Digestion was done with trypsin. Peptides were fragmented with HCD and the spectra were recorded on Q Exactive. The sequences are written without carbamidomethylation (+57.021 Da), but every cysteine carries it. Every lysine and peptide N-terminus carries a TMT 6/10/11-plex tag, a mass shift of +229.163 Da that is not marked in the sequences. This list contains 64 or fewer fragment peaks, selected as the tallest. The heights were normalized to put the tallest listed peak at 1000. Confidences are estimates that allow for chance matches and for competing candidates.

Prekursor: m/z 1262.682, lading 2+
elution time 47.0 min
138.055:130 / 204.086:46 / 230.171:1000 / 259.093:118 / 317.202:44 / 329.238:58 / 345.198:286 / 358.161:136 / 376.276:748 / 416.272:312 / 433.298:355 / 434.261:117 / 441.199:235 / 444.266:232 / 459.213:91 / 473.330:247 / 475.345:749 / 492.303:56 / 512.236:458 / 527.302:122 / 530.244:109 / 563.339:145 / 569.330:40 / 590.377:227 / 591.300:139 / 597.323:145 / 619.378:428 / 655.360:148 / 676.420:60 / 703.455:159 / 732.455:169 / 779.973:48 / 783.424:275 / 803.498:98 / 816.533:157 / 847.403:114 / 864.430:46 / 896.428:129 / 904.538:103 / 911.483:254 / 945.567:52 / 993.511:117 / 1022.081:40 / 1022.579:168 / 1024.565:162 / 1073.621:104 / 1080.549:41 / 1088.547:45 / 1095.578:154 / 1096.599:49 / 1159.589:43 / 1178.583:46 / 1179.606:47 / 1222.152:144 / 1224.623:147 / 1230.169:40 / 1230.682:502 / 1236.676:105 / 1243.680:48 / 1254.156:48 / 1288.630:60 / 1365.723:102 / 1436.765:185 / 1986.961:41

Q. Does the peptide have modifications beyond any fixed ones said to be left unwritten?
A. Yes: oxidation on M3.

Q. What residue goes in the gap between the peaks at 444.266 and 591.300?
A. Measured gap 147.034 versus residue mass 147.035: a match to methionine (M) with oxidation.

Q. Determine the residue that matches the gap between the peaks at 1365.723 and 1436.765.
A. The spacing of 71.042 matches alanine (A), whose residue mass is 71.037.

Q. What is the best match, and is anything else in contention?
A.
1. DVM(ox)QQQLAEYQELLDVK [probable]

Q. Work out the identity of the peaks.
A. 376.28 -> y(1), 475.35 -> y(2), 590.38 -> y(3), 703.46 -> y(4), 816.53 -> y(5), 945.57 -> y(6), 1073.62 -> y(7), 1236.68 -> y(8), 1365.72 -> y(9), 1436.77 -> y(10), 345.20 -> b(1), 444.27 -> b(2), 591.30 -> b(3), 847.40 -> b(5), 1088.55 -> b(7), 1159.59 -> b(8), 1288.63 -> b(9), 527.30 -> b(3)-CH4SO, 655.36 -> b(4)-CH4SO, 317.20 -> a(1), 416.27 -> a(2), 1254.16 -> precursor-NH3^2, 230.17 -> cleaved tag

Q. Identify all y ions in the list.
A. y1, y2, y3, y4, y5, y6, y7, y8, y9 and y10.

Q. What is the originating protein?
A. Lamin-B2 (LMNB2, Q03252), residues 365 to 381.

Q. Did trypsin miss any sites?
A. Missed sites: 0.

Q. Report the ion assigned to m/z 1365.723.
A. At m/z 1365.723: y(9), corresponding to the last 9 residues (EYQELLDVK), charge 1+.